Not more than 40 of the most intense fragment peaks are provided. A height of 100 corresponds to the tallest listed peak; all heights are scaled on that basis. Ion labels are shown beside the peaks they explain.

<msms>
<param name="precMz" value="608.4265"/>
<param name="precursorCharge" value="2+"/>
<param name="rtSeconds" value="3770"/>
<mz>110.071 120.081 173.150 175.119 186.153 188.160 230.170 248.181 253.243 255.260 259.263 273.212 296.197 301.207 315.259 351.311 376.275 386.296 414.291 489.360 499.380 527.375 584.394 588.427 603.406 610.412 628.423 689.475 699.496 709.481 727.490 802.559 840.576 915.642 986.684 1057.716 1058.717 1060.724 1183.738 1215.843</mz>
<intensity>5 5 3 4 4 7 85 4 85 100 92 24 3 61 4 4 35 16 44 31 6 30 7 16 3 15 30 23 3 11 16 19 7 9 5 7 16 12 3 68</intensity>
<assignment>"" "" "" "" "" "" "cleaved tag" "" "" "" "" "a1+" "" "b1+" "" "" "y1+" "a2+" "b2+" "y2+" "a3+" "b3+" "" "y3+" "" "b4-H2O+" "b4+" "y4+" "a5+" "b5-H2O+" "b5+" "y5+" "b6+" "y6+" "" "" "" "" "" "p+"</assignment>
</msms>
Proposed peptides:
* [TMT6plex]-AILTVLK[TMT6plex] - 99%
Formula: C52[13C]8H108N10[15N]2O13; Explained intensity: 60%; Residues the ladder does not order: none

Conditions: The biological source of the sample is Lathyrus oleraceus subsp. oleraceus. Recorded for this sample: material: seed protein isolate. Proteins were cut into peptides with trypsin. MS/MS acquired on Q Exactive.